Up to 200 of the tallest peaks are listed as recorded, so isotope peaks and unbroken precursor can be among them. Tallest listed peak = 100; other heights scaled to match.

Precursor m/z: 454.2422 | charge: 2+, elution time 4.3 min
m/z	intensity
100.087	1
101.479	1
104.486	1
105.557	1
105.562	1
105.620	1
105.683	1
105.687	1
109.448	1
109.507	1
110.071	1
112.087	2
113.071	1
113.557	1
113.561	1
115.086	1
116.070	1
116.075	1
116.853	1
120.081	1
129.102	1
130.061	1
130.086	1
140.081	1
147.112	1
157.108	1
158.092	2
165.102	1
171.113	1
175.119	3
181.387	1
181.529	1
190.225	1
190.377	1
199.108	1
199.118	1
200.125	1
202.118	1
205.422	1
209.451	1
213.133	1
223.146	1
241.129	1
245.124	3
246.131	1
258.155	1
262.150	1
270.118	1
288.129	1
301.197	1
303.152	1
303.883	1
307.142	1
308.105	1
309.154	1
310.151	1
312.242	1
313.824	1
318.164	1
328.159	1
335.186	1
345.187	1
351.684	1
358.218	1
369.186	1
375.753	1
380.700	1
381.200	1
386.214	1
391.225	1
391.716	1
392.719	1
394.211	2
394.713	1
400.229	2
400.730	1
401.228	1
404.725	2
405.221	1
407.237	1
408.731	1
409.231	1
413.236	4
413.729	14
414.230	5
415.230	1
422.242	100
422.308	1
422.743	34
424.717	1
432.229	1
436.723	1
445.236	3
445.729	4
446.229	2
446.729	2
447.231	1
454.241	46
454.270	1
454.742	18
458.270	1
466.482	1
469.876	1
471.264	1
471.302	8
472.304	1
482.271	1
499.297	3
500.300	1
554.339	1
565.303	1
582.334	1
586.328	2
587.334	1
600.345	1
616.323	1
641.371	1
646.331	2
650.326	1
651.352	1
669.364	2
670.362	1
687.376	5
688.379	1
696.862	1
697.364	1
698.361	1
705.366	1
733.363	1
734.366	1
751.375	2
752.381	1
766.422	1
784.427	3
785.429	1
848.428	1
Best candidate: RTQIM[Oxidation]SR
Chance of being right: 0.90
Close rivals: n/a
Mods: oxidation on M5
Calculated monoisotopic mass: 906.4705 Da
Matched intensity: 78%
Bonds covered: 6 of 6
From protein: Iron-sulfur cluster transfer protein NUBPL (NUBPL, Q8TB37)
Location: 49-55
Organism: Homo sapiens
Precursor neutral mass: 906.470 Da
Order not fixed by the main ion series: none
Assignments:
* 422.242 = parent-CH4SO²⁺
* 454.241 = parent²⁺
* 422.743 = parent-CH4SO²⁺ isotope
* 454.742 = parent²⁺ isotope
* 471.302 = a4
* 687.376 = y6-CH4SO
* 445.729 = parent-NH3²⁺
* 175.119 = y1
* 445.236 = parent-H2O²⁺
* 499.297 = b4
* 245.124 = y2-NH3
* 158.092 = y1-NH3
* 751.375 = y6
* 646.331 = b5
* 669.364 = b6-CH4SO
* 446.229 = parent-NH3²⁺ isotope
* 586.328 = y5-CH4SO
* 112.087 = imm. R-NH3
* 582.334 = b5-CH4SO
* 157.108 = y1-H2O
* 386.214 = b3
* 472.304 = a4 isotope
* 688.379 = y6-CH4SO isotope
* 262.150 = y2
* 650.326 = y5
* 733.363 = b6
* 458.270 = y4-CH4SO
* 482.271 = b4-NH3
* 358.218 = a3
* 345.187 = y3-CH4SO
* 670.362 = b6-CH4SO isotope
* 734.366 = b6 isotope
* 241.129 = b2-NH3
* 500.300 = b4 isotope
* 752.381 = y6 isotope
* 705.366 = a6
* 258.155 = b2
* 587.334 = y5-CH4SO isotope
* 369.186 = b3-NH3

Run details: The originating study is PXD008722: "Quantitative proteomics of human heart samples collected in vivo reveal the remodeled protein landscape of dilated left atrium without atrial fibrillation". Sample from Homo sapiens. Sample conditions: material: right atrium biopsy; clinical group: mitral valve regurgitation; fraction: 12. The protease used was trypsin. Data were collected with HCD fragmentation on Q Exactive.